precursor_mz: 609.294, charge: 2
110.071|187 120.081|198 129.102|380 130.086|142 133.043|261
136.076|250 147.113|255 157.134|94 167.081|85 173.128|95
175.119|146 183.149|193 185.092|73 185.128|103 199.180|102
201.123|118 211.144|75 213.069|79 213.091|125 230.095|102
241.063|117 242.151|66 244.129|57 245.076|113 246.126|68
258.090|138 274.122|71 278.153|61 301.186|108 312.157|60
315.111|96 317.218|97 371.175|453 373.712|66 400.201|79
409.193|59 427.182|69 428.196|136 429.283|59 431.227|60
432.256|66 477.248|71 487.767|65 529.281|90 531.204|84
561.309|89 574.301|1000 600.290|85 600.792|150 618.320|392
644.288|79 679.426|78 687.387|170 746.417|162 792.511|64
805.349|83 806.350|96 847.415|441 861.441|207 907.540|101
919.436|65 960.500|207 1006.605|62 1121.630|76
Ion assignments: y_1 147.113; y_3 317.218; y_4 477.248; y_5 574.301; y_6 687.387; y_7 847.415; y_8 960.500; y_9++ 529.281; b_2 258.090; b_3 371.175; b_4 531.204; b_5 644.288; y_1-H2O 129.102; y_1-NH3 130.086; a_1 133.043; a_2 230.095; parent-H2O++ 600.290; internal PI-CO 183.149; internal PI 211.144; internal IC(+57.02)-CO 246.126; internal IC(+57.02) 274.122; internal PC(+57.02)G 315.111; internal IPC(+57.02)G 428.196
Peptide: C(+57.02)PIC(+57.02)IPC(+57.02)GLK, probability 0.99
Formula: C51H88N14O14S3
Calculated monoisotopic mass: 1216.5767 Da
Share of listed intensity explained: 52%
Backbone bonds with an ion: 8 of 9
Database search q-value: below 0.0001
Measured neutral mass: 1216.573 Da
Order not fixed by the main ion series: G8-L9

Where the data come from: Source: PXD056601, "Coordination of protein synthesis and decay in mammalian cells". The sample was taken from Mus musculus. Proteolysis: trypsin. MS2 spectra: HCD, acquired on Orbitrap Exploris 480.